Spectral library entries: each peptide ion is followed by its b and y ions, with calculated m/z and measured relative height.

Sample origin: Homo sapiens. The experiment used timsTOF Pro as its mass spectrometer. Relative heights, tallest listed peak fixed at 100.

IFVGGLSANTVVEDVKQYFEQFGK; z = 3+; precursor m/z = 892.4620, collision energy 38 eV
261.160=8 "b2"
351.203=59 "y3"
417.250=7 "b4"
474.271=42 "b5"
587.355=80 "b6"
808.901=100 "y13²⁺"
960.515=65 "b10"
1001.499=41 "y17²⁺"
1045.016=52 "y18²⁺"
1046.494=57 "y8"
1101.557=76 "y19²⁺"
1158.579=65 "y21²⁺"
1208.113=60 "y22²⁺"
1273.658=7 "y10"

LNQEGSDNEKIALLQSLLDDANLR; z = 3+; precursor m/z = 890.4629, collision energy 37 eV
402.246=62 "y3"
473.283=55 "y4"
485.235=52 "b4"
542.257=56 "b5"
572.801=57 "y10²⁺"
588.310=87 "y5"
650.312=69 "b12²⁺"
685.886=52 "y12²⁺"
703.337=94 "y6"
706.854=87 "b13²⁺"
721.404=59 "y13²⁺"
744.316=17 "b7"
763.396=66 "b14²⁺"
777.946=69 "y14²⁺"
816.421=61 "y7"
827.426=100 "b15²⁺"
870.942=68 "b16²⁺"
927.484=58 "b17²⁺"
929.505=66 "y8"
984.026=87 "b18²⁺"
987.401=32 "b9"
1016.537=48 "y9"
1041.539=45 "b19²⁺"
1093.077=60 "y20²⁺"
1144.596=48 "y10"
1157.598=41 "y21²⁺"
1221.627=41 "y22²⁺"
1257.680=6 "y11"
1412.702=55 "b13"

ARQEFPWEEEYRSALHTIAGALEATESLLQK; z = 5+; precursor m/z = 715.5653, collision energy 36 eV
365.188=37 "b6²⁺"
388.255=77 "y3"
409.735=56 "y7²⁺"
485.247=55 "b4"
501.340=92 "y4"
588.372=36 "y5"
632.315=51 "b5"
717.414=78 "y6"
811.373=62 "b12²⁺"
818.462=60 "y7"
889.499=60 "y8"
915.447=67 "b7"
933.520=30 "y18²⁺"
946.950=100 "b15²⁺"
1015.479=41 "b16²⁺"
1018.542=47 "y9"
1066.003=48 "b17²⁺"
1186.575=36 "b20²⁺"
1202.663=31 "y11"

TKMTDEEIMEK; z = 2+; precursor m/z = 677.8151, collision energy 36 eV
276.155=30 "y2"
361.190=34 "b3"
462.238=34 "b4"
577.265=50 "b5"
649.323=17 "y5"
778.365=55 "y6"
893.392=40 "y7"
994.440=28 "y8"
1079.475=20 "b9"
1125.480=100 "y9"
1253.575=5 "y10"

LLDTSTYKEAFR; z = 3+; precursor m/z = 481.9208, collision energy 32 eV
342.202=32 "b3"
393.224=34 "y3"
457.740=100 "y7²⁺"
501.256=49 "y8²⁺"
522.267=35 "y4"
551.780=42 "y9²⁺"
609.293=42 "y10²⁺"
650.362=35 "y5"
813.425=34 "y6"
914.473=39 "y7"
1001.505=17 "y8"
1102.553=38 "y9"

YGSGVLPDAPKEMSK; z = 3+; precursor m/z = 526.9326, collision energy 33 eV
464.214=24 "b5"
494.228=72 "y4"
501.750=100 "y9²⁺"
622.323=64 "y5"
719.376=50 "y6"
790.413=65 "y7"
905.440=27 "y8"
1002.492=44 "y9"

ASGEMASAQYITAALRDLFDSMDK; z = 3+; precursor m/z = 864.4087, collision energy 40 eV
345.140=52 "b4"
393.180=60 "y3"
476.181=58 "b5"
480.212=45 "y4"
547.218=70 "b6"
634.250=19 "b7"
655.824=20 "y11²⁺"
855.392=56 "y7"
879.940=58 "y15²⁺"
943.969=44 "y16²⁺"
970.419=33 "y8"
979.488=27 "y17²⁺"
1023.004=79 "y18²⁺"
1058.523=100 "y19²⁺"
1109.493=18 "b11"
1124.043=67 "y20²⁺"
1188.564=49 "y21²⁺"
1239.604=29 "y10"
1281.578=45 "b13"